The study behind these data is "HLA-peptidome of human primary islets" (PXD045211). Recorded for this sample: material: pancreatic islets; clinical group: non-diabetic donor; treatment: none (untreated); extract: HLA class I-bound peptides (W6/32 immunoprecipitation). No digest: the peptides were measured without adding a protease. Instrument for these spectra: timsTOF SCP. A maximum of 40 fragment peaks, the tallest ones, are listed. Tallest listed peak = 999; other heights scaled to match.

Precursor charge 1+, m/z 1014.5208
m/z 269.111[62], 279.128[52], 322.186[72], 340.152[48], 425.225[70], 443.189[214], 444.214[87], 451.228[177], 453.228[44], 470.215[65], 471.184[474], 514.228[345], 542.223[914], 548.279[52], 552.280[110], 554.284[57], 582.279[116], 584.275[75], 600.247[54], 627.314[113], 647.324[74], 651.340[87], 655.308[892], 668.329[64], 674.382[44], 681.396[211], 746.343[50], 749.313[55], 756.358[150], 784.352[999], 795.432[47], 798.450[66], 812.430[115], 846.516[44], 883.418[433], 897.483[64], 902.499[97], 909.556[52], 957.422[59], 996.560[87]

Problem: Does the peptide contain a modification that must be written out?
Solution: Modifications to report: none.

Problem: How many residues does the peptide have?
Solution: 9 residues long.

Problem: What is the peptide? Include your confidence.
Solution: AMMHALEVL
Conf.: very high, 99%

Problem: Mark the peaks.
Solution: {"int(MH)": 269.111, "int(HAL)": 322.186, "a4": 443.189, "int(HALE)": 451.228, "int(MHAL)": 453.228, "b4": 471.184, "a5": 514.228, "b5": 542.223, "a6": 627.314, "b6": 655.308, "y6": 681.396, "a7": 756.358, "b7": 784.352, "y7": 812.430, "b8": 883.418}

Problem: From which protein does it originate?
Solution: Protein enabled homolog (ENAH, Q8N8S7), residues 103 to 111.

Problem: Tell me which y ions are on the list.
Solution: y6 and y7.